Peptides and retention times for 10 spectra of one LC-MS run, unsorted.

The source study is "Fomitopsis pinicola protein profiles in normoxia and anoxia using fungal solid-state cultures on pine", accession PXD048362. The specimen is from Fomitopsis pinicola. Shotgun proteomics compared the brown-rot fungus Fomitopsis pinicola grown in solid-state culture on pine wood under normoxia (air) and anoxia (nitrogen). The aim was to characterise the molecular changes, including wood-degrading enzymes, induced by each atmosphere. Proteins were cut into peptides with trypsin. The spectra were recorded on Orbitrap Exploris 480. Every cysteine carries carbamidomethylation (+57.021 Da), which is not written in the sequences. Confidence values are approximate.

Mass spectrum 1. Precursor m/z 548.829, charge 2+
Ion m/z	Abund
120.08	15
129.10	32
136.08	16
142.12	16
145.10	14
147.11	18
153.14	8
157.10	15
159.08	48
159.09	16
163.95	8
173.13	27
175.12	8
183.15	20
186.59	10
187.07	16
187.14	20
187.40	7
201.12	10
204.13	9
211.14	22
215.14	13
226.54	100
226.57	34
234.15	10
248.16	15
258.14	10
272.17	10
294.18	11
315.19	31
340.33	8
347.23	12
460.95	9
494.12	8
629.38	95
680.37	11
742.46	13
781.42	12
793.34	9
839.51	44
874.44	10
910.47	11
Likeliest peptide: VGTPLPFLPR
Confidence in the match: very high
Could also be: none found
Peaks accounted for: immonium F = 120.08, a2+ = 129.10, b2+ = 157.10, y1+ = 175.12, b3+ = 258.14, y2+ = 272.17, y5++ = 315.19, y5+ = 629.38, y6+ = 742.46, y7+ = 839.51
RT (min): 73.2

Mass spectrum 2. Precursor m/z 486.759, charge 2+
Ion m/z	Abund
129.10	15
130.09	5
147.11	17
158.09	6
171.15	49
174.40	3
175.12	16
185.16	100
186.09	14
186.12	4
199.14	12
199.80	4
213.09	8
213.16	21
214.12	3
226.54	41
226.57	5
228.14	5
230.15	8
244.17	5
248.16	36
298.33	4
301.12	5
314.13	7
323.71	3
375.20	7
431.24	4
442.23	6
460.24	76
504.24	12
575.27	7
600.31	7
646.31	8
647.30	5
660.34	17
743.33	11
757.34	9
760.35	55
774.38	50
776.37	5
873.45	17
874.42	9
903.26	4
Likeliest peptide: VVNGVEAER
Confidence in the match: very high
Could also be: none found
Peaks accounted for: y1-NH3+ = 158.09, a2+ = 171.15, y1+ = 175.12, b2+ = 199.14, y3+ = 375.20, y4+ = 504.24, y6+ = 660.34, y7-NH3+ = 757.34, y7+ = 774.38, y8+ = 873.45
Probable second peptide in the scan: VINADPDTK, 2+, precursor 486.75. Ions: y1+ = 147.11, b2+ = 213.16, y2+ = 248.16, y4+ = 460.24, y5+ = 575.27, y6+ = 646.31, y7+ = 760.35
RT (min): 15.0

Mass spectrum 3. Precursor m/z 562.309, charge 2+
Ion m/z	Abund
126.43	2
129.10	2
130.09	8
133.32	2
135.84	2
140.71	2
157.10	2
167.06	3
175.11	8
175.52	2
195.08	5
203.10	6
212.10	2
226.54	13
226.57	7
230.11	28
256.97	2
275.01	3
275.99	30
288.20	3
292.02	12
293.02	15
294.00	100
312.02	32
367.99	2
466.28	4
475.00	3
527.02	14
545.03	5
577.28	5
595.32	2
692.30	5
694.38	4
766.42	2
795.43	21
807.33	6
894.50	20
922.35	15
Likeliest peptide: TQVTVEYRK
Confidence in the match: very high
Could also be: none found
Peaks accounted for: y1-H2O+ = 129.10, y1-NH3+ = 130.09, b2-H2O+ = 212.10, b2+ = 230.11, y3+ = 466.28, y4+ = 595.32, y5+ = 694.38, y6+ = 795.43, y7+ = 894.50
RT (min): 15.9

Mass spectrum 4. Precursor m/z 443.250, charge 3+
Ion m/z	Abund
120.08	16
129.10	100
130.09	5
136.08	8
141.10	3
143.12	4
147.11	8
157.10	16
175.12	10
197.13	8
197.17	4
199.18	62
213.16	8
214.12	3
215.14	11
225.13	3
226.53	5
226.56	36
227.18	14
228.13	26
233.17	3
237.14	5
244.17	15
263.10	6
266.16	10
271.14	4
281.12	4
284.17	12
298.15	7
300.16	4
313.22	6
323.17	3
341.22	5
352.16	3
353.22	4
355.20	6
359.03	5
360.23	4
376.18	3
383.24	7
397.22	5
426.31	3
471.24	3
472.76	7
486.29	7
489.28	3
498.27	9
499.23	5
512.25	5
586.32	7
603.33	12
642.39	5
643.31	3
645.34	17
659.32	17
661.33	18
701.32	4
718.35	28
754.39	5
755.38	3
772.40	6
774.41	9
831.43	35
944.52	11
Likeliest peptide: GVGGLLLDNEGKR
Confidence in the match: very high
Could also be: none found
Peaks accounted for: a2+ = 129.10, b2+ = 157.10, y1+ = 175.12, b3+ = 214.12, int(GGL) = 228.13, b4+ = 271.14, int(GGLL) = 341.22, y3+ = 360.23, y8++ = 472.76, y4+ = 489.28, y11++ = 586.32, y5+ = 603.33, y6-NH3+ = 701.32, y6+ = 718.35, y7+ = 831.43, y8+ = 944.52
RT (min): 38.2

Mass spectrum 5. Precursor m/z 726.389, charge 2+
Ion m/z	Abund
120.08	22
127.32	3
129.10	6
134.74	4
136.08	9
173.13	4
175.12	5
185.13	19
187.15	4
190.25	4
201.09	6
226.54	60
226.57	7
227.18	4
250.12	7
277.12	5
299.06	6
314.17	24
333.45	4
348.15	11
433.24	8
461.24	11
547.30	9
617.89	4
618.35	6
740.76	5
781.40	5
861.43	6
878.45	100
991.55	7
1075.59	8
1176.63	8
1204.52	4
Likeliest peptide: IAEFIPYAPFQR
Confidence in the match: very high
Could also be: none found
Peaks accounted for: immonium F = 120.08, immonium Y = 136.08, y1+ = 175.12, b2+ = 185.13, int(AE) = 201.09, int(EF) = 277.12, b3+ = 314.17, int(AEF) = 348.15, a4+ = 433.24, b4+ = 461.24, y4+ = 547.30, y6+ = 781.40, y7-NH3+ = 861.43, y7+ = 878.45, y8+ = 991.55
RT (min): 81.5

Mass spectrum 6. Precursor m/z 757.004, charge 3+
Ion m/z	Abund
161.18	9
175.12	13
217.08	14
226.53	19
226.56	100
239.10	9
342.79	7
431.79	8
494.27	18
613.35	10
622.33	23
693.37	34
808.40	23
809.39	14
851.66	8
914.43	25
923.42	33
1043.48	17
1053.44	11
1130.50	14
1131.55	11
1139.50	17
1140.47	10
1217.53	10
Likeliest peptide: AGTNIRGEDESSEDDAQTFAR
Confidence in the match: very high
Could also be: none found
Peaks accounted for: y1+ = 175.12, int(ES) = 217.08, y4+ = 494.27, b6+ = 613.35, y5+ = 622.33, y6+ = 693.37, y7+ = 808.40, b9+ = 914.43, y8+ = 923.42, b10+ = 1043.48, b11+ = 1130.50, y10+ = 1139.50, b12+ = 1217.53
RT (min): 28.2

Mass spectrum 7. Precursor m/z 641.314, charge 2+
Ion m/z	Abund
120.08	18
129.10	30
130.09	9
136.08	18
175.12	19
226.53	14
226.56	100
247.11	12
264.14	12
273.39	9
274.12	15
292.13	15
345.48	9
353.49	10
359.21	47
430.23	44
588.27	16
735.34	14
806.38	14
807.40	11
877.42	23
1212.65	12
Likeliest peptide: QYIAAFGGDPSR
Confidence in the match: very high
Could also be: none found
Peaks accounted for: immonium F = 120.08, immonium Y = 136.08, y1+ = 175.12, a2+ = 264.14, b2-H2O+ = 274.12, b2+ = 292.13, y3+ = 359.21, y6+ = 588.27, y7+ = 735.34, y8+ = 806.38, y9+ = 877.42
RT (min): 47.0

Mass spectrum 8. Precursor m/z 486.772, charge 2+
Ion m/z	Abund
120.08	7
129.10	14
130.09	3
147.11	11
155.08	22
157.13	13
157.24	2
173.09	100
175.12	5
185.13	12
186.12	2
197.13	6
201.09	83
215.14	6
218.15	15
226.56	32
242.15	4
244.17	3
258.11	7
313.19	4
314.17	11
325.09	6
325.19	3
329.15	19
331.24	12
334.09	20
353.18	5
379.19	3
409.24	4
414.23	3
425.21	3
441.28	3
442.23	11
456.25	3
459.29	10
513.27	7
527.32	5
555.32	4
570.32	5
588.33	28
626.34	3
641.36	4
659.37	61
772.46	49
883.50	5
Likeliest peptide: AELAEQLAK
Confidence in the match: very high
Could also be: none found
Peaks accounted for: y1-H2O+ = 129.10, y1-NH3+ = 130.09, y1+ = 147.11, int(LA-CO) = 157.13, a2+ = 173.09, int(LA) = 185.13, b2+ = 201.09, y2+ = 218.15, int(QL) = 242.15, int(EQ) = 258.11, int(QLA) = 313.19, b3+ = 314.17, int(AEQ) = 329.15, y3+ = 331.24, y4-H2O+ = 441.28, int(LAEQ) = 442.23, y4+ = 459.29, y5-H2O+ = 570.32, y5+ = 588.33, y6-H2O+ = 641.36, y6+ = 659.37, y7+ = 772.46, y8-H2O+ = 883.50
RT (min): 28.5

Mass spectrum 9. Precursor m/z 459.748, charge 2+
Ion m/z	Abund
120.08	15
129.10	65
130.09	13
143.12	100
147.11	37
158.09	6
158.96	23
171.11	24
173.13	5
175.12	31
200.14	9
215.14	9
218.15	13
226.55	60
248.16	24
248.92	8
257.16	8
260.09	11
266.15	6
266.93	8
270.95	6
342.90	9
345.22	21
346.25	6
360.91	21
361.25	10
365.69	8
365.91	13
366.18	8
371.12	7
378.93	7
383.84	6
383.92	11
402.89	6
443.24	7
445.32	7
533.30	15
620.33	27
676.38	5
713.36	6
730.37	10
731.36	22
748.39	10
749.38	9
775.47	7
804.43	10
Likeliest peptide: GLQSGDLTK
Confidence in the match: very high
Could also be: none found
Peaks accounted for: y1-H2O+ = 129.10, y1-NH3+ = 130.09, a2+ = 143.12, y1+ = 147.11, b2+ = 171.11, int(LT) = 215.14, y2+ = 248.16, int(SGD) = 260.09, y3+ = 361.25, y7-H2O++ = 365.69, y7-NH3++ = 366.18, y5+ = 533.30, y6+ = 620.33, y7-H2O+ = 730.37, y7-NH3+ = 731.36, y7+ = 748.39
RT (min): 20.1

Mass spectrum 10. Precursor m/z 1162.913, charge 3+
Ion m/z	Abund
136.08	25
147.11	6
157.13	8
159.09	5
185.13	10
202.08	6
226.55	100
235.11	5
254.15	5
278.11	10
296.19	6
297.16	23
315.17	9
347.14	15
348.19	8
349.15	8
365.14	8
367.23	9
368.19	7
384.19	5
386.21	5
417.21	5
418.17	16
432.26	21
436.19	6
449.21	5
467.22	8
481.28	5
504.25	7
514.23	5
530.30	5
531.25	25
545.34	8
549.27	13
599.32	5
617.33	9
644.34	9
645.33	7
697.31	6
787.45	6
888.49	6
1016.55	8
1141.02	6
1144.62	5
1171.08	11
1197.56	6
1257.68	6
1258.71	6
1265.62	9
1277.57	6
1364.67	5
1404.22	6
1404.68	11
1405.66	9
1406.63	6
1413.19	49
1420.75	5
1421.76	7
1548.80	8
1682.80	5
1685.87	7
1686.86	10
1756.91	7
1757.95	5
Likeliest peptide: IAYNSIPAQSTPDWWAHQYLQQTNQIWVK
Confidence in the match: very high
Could also be: none found
Peaks accounted for: immonium Y = 136.08, y1+ = 147.11, a2+ = 157.13, immonium W = 159.09, b2+ = 185.13, int(NS) = 202.08, int(AY) = 235.11, int(YN) = 278.11, int(PAQ) = 297.16, int(NSI) = 315.17, int(YNS-H2O) = 347.14, b3+ = 348.19, int(AYN) = 349.15, int(YNS) = 365.14, int(PAQS) = 384.19, y3+ = 432.26, int(AYNS) = 436.19, b5-H2O+ = 531.25, y4+ = 545.34, b5+ = 549.27, b6-H2O+ = 644.34, b6-NH3+ = 645.33, y6+ = 787.45, y7+ = 888.49, y8+ = 1016.55, y9+ = 1144.62, y18++ = 1171.08, y10+ = 1257.68, y22++ = 1364.67, y23-H2O++ = 1404.22, y23-NH3++ = 1404.68, y23++ = 1413.19, y11+ = 1420.75, y11+ 13C = 1421.76, y12+ = 1548.80, y13+ = 1685.87, y13+ 13C = 1686.86, y14+ = 1756.91
RT (min): 92.2